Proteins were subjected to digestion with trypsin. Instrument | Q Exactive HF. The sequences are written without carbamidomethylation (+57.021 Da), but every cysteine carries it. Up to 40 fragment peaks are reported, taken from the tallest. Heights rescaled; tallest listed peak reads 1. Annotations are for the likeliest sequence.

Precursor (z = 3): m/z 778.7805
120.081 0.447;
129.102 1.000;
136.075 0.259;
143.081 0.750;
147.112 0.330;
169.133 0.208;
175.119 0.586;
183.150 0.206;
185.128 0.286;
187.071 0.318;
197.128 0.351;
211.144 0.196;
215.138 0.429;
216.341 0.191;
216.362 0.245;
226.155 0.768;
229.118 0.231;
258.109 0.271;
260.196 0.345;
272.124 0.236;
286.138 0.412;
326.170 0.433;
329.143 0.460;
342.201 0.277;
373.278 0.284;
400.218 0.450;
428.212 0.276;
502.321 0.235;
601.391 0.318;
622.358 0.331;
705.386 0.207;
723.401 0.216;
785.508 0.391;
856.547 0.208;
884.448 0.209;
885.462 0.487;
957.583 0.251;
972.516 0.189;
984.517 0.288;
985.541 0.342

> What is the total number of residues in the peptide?
23 residues long.

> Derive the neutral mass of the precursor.
By the relation M = (m/z − 1.00728) × 3, M is 2333.320 Da.

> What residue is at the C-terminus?
K, lysine.

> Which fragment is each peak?
m/z 147.11: y1
m/z 260.20: y2
m/z 373.28: y3
m/z 502.32: y4
m/z 601.39: y5
m/z 785.51: y7
m/z 856.55: y8
m/z 957.58: y9
m/z 143.08: b2
m/z 272.12: b3
m/z 329.14: b4
m/z 428.21: b5
m/z 129.10: y1-H2O
m/z 972.52: b20-H2O++
m/z 400.22: a5
m/z 258.11: int AEG
m/z 286.14: int EGV
m/z 326.17: int PLD
m/z 342.20: int LVE
m/z 622.36: int PKPLDA

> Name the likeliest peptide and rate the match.
- AAEGVVPKPLDATQTAALVELLK (prob. 99%)